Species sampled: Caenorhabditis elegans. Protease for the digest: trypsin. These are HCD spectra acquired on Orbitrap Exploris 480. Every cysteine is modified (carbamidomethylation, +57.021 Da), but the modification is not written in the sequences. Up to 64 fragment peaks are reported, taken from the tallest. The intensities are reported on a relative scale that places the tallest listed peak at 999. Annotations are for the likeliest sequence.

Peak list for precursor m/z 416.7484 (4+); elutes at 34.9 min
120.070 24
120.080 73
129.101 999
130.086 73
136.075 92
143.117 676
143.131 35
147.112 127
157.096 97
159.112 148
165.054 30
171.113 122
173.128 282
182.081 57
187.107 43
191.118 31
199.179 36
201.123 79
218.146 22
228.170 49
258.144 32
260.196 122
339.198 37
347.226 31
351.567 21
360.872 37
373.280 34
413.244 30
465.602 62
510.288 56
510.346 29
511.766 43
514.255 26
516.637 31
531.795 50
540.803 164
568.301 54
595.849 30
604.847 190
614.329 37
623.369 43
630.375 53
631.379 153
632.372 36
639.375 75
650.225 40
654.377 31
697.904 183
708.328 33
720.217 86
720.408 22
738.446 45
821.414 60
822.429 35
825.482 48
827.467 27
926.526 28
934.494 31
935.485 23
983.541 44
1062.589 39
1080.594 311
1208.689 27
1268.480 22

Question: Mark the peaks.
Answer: a2+ (129.101); y1-NH3+ (130.086); internal GL-CO (143.117); y1+ (147.112); b2+ (157.096); internal SV-CO (159.112); internal GL (171.113); internal LS-CO (173.128); internal SV (187.107); internal LS (201.123); internal VK (228.170); internal GLS (258.144); y2+ (260.196); b4-H2O+ (339.198); y10+++ (360.872); y3+ (373.280); y7++ (413.244); y13+++ (465.602); y4+ (510.346); y10-H2O++ (531.795); y10++ (540.803); y11-H2O++ (595.849); y11++ (604.847); y5+ (639.375); y12++ (654.377); y13++ (697.904); b8+ (738.446); y7+ (825.482); b10+ (926.526); y9+ (983.541); y10-H2O+ (1062.589); y10+ (1080.594); y11+ (1208.689)

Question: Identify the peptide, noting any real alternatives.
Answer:
- VGLSVKPGTSVEHILK (confident, 99%)

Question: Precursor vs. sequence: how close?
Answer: Computed m/z 416.7490, giving -1.4 ppm error.